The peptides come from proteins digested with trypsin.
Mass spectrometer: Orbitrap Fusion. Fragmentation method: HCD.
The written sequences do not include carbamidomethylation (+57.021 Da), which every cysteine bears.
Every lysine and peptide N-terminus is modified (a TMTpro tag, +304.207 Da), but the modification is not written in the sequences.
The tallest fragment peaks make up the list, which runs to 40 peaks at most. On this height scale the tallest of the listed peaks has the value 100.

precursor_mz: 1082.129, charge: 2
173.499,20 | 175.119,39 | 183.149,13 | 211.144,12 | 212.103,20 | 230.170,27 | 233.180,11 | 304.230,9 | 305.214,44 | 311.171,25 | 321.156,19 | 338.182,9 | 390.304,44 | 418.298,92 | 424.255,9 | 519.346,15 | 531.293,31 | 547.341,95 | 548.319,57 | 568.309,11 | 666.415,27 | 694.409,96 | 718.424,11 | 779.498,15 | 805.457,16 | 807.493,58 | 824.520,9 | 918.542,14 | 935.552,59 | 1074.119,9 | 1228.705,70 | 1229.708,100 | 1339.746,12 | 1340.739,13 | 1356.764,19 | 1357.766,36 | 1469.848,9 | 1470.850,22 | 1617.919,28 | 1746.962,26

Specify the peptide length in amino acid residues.
16 residues.

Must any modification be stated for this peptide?
The answer is no.

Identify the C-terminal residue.
Arginine (R)

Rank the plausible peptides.
LEFIQPNVISGIPIYR, 0.99

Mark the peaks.
1229.708 y11+i
694.409 b3
547.341 b2
418.298 b1
1228.705 y11
935.552 b5
807.493 b4
548.319 y4
305.214 intact tag
390.304 a1
175.119 y1
531.293 y4-17
666.415 a3
311.171 int(PNV)
212.103 int(PN)
1356.764 y12
321.156 y2-17
805.457 y7
519.346 a2
779.498 a4
918.542 y8
183.149 int(IP-28)
1340.739 y12-17+i
211.144 int(IP)
1339.746 y12-17
718.424 y6
568.309 int(PNVISG)
1469.848 y13
424.255 int(PNVI)
338.182 y2

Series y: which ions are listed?
y1, y2, y4, y6, y7, y8, y11, y12 and y13.

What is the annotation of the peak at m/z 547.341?
It is b2 at m/z 547.341: the first 2 residues (LE), charge 1+.

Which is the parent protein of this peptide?
2-oxoisovalerate dehydrogenase subunit alpha, mitochondrial (Bckdha, P11960), residues 61 to 76.

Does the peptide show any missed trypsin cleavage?
None.